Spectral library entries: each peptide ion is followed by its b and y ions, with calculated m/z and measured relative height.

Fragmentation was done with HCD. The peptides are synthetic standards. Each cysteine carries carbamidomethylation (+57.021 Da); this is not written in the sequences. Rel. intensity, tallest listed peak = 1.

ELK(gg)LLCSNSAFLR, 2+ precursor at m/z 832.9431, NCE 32
[175.119, 0.120] y(1)+
[288.203, 0.060] y(2)+
[435.271, 0.070] y(3)+
[485.272, 0.300] b(3)+
[506.309, 0.060] y(4)+
[598.356, 0.100] b(4)+
[707.383, 0.130] y(6)+
[711.880, 0.140] y(11)++
[794.416, 0.310] y(7)+
[954.446, 0.890] y(8)+
[1067.530, 1.000] y(9)+
[1180.614, 0.820] y(10)+
[1422.752, 0.070] y(11)+

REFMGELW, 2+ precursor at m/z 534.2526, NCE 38
[205.097, 0.350] y(1)+
[286.151, 0.020] b(2)+
[318.181, 0.070] y(2)+
[433.219, 0.040] b(3)+
[564.260, 0.060] b(4)+
[621.281, 0.120] b(5)+
[750.324, 1.000] b(6)+
[863.408, 0.150] b(7)+

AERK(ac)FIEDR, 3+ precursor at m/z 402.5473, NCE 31
[175.119, 0.770] y(1)+
[201.087, 0.030] b(2)+
[264.150, 0.020] b(4)++
[266.640, 0.020] y(4)++
[290.146, 0.530] y(2)+
[337.685, 0.030] b(5)++
[357.188, 0.170] b(3)+
[419.188, 1.000] y(3)+
[503.277, 0.280] y(7)++
[527.294, 0.300] b(4)+
[532.273, 0.520] y(4)+
[567.799, 0.340] y(8)++
[674.362, 0.380] b(5)+
[679.341, 0.130] y(5)+
[849.446, 0.030] y(6)+

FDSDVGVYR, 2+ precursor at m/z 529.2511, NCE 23
[175.119, 0.160] y(1)+
[263.103, 0.690] b(2)+
[338.182, 0.190] y(2)+
[350.135, 0.110] b(3)+
[398.203, 0.030] y(7)++
[437.251, 0.060] y(3)+
[465.162, 0.190] b(4)+
[494.272, 0.960] y(4)+
[564.230, 0.250] b(5)+
[593.341, 0.360] y(5)+
[621.251, 0.020] b(6)+
[708.367, 0.210] y(6)+
[720.320, 0.050] b(7)+
[795.400, 1.000] y(7)+
[910.427, 0.300] y(8)+

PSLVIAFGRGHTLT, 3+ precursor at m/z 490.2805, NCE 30
[120.066, 1.000] y(1)+
[185.092, 0.640] b(2)+
[233.150, 0.390] y(2)+
[298.176, 0.420] b(3)+
[397.245, 0.390] b(4)+
[444.738, 0.120] y(8)++
[480.257, 0.200] y(9)++
[510.329, 0.150] b(5)+
[536.799, 0.390] y(10)++
[568.322, 0.470] b(11)++
[586.333, 0.230] y(11)++
[618.846, 0.500] b(12)++
[642.875, 0.250] y(12)++
[686.391, 0.580] y(13)++
[741.400, 0.340] y(7)+
[888.469, 0.360] y(8)+
[959.506, 0.730] y(9)+
[1072.590, 0.340] y(10)+

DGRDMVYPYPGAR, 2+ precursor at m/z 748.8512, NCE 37
[173.056, 0.040] b(2)+
[175.119, 0.940] y(1)+
[329.157, 0.190] b(3)+
[400.230, 0.290] y(4)+
[444.184, 0.240] b(4)+
[575.224, 0.040] b(5)+
[660.346, 0.720] y(6)+
[674.293, 0.220] b(6)+
[691.338, 1.000] y(12)++
[823.410, 0.570] y(7)+
[837.356, 0.440] b(7)+
[922.478, 0.250] y(8)+
[1053.519, 0.280] y(9)+
[1097.472, 0.220] b(9)+
[1168.546, 0.230] y(10)+

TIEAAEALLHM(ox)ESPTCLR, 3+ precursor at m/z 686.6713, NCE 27
[175.119, 0.020] y(1)+
[215.139, 0.320] b(2)+
[323.671, 0.010] y(5)++
[344.182, 0.090] b(3)+
[415.219, 0.030] b(4)+
[486.256, 0.010] b(5)+
[573.755, 0.080] y(9)++
[615.298, 0.010] b(6)+
[630.297, 0.060] y(10)++
[646.334, 0.080] y(5)+
[722.358, 0.120] y(12)++
[733.366, 0.040] y(6)+
[786.879, 0.110] y(13)++
[822.398, 0.200] y(14)++
[857.916, 0.310] y(15)++
[862.409, 0.030] y(7)+
[922.438, 1.000] y(16)++
[1009.444, 0.050] y(8)+
[1146.503, 0.060] y(9)+
[1259.587, 0.030] y(10)+

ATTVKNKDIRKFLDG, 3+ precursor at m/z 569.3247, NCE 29
[173.092, 0.078] b(2)+
[191.066, 0.047] y(2)+
[424.753, 1.000] y(7)++
[546.314, 0.031] y(9)++
[603.336, 0.047] y(10)++
[667.383, 0.156] y(11)++
[701.912, 0.031] b(12)++
[716.917, 0.109] y(12)++
[758.454, 0.078] b(13)++
[767.441, 0.250] y(13)++
[817.965, 0.047] y(14)++
[848.499, 0.016] y(7)+
[858.468, 0.203] b(8)+

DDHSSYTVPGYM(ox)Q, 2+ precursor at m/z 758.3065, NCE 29
[147.076, 0.090] y(1)+
[294.112, 0.230] y(2)+
[368.120, 0.070] b(3)+
[455.152, 0.080] b(4)+
[457.175, 0.040] y(3)+
[514.197, 0.020] y(4)+
[530.223, 0.020] b(10)++
[542.184, 0.060] b(5)+
[611.249, 1.000] y(5)+
[705.247, 0.070] b(6)+
[710.318, 0.030] y(6)+
[806.295, 0.120] b(7)+
[905.364, 0.200] b(8)+
[1059.438, 0.030] b(10)+
[1222.501, 0.030] b(11)+
[1369.536, 0.010] b(12)+

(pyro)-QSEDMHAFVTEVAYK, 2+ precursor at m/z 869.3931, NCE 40
[147.113, 0.740] y(1)+
[199.071, 0.100] b(2)+
[310.176, 0.600] y(2)+
[328.114, 0.100] b(3)+
[381.213, 0.330] y(3)+
[443.141, 0.590] b(4)+
[480.282, 0.140] y(4)+
[565.235, 0.040] b(10)++
[582.806, 0.030] y(10)++
[609.324, 0.050] y(5)+
[710.372, 0.070] y(6)+
[711.240, 1.000] b(6)+
[782.277, 0.950] b(7)+
[809.440, 0.040] y(7)+
[929.346, 0.720] b(8)+
[956.509, 0.050] y(8)+
[1027.546, 0.060] y(9)+
[1028.414, 0.360] b(9)+
[1129.462, 0.080] b(10)+
[1258.505, 0.160] b(11)+
[1357.573, 0.040] b(12)+

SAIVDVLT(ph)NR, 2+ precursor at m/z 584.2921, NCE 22
[159.076, 0.110] b(2)+
[175.119, 0.100] y(1)+
[272.160, 0.670] b(3)+
[289.162, 0.090] y(2)+
[371.229, 0.310] b(4)+
[448.716, 0.120] y(7)++
[470.176, 0.130] y(3)+
[486.256, 0.180] b(5)+
[505.258, 0.370] y(8)++
[583.260, 0.320] y(4)+
[585.324, 0.160] b(6)+
[682.328, 0.180] y(5)+
[698.408, 0.080] b(7)+
[797.355, 1.000] y(6)+
[896.424, 0.780] y(7)+
[1009.508, 0.100] y(8)+

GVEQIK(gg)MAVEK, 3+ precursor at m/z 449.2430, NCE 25
[147.113, 0.220] y(1)+
[157.097, 0.400] b(2)+
[276.155, 0.230] y(2)+
[286.140, 0.090] b(3)+
[375.224, 0.230] y(3)+
[410.223, 0.560] y(6)++
[414.198, 0.160] b(4)+
[446.261, 0.570] y(4)+
[466.765, 0.320] y(7)++
[527.282, 0.130] b(5)+
[530.795, 0.070] y(8)++
[577.301, 1.000] y(5)+
[595.316, 0.470] y(9)++
[769.420, 0.070] b(6)+
[819.439, 0.240] y(6)+
[932.523, 0.240] y(7)+

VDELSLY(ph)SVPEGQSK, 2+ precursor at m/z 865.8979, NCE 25
[147.113, 0.040] y(1)+
[215.103, 0.150] b(2)+
[234.145, 0.050] y(2)+
[344.145, 0.340] b(3)+
[419.225, 0.060] y(4)+
[457.229, 0.130] b(4)+
[544.261, 0.040] b(5)+
[637.787, 0.060] y(11)++
[645.320, 1.000] y(6)+
[657.345, 0.040] b(6)+
[694.329, 0.050] y(12)++
[744.389, 0.130] y(7)+
[831.421, 0.220] y(8)+
[900.375, 0.060] b(7)+
[1074.450, 0.320] y(9)+
[1086.475, 0.040] b(9)+
[1187.534, 0.250] y(10)+
[1274.566, 0.570] y(11)+

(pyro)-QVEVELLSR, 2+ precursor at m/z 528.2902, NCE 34
[175.119, 0.230] y(1)+
[211.108, 0.260] b(2)+
[262.151, 0.390] y(2)+
[340.150, 0.420] b(3)+
[375.235, 0.380] y(3)+
[439.219, 0.210] b(4)+
[488.319, 0.560] y(4)+
[568.261, 0.090] b(5)+
[617.362, 1.000] y(5)+
[716.430, 0.300] y(6)+
[845.473, 0.070] y(7)+